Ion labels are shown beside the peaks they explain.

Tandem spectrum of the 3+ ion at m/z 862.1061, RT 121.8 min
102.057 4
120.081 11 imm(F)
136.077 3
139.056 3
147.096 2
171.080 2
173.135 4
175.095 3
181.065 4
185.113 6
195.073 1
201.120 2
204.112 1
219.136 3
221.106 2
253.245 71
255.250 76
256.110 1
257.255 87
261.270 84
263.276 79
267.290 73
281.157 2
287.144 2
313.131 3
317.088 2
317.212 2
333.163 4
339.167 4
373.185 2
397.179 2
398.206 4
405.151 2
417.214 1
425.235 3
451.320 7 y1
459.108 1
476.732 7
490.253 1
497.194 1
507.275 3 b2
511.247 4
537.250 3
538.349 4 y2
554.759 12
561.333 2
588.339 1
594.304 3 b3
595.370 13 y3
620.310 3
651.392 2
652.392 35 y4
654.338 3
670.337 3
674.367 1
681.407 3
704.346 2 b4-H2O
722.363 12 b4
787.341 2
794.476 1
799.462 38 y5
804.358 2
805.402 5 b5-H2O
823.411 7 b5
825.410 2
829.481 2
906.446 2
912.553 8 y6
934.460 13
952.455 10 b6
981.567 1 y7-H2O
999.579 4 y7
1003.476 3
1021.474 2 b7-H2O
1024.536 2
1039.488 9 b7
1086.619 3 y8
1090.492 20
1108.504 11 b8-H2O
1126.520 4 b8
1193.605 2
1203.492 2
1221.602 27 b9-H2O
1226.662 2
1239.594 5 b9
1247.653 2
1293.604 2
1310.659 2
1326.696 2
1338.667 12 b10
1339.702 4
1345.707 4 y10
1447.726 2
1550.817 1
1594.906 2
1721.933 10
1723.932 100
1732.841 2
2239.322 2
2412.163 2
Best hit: (+304.21)-SDSQTESSLVC(+57.02)SSLFGGSK(+304.21) (99%)
Mods: a TMTpro tag on the N-terminus, carbamidomethylation on C11 and a TMTpro tag on K19
Elemental formula: C96[13C]14H180N24[15N]4O40S
Intensity explained: 24%
Bond coverage: 17 of 18
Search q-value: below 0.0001

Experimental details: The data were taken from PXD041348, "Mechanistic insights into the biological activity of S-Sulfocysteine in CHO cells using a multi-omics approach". Material from Cricetulus griseus was analysed. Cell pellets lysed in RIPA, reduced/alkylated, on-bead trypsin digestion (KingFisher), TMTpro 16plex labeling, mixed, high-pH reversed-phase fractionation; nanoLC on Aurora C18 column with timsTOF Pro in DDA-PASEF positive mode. Sample details: run type: fraction series; strain: CHO-K1 GS; material: cells; extract: tryptic peptides, high pH reversed-phase fraction; fraction: fraction 3. Digestion was done with trypsin. The instrument in this experiment was timsTOF Pro.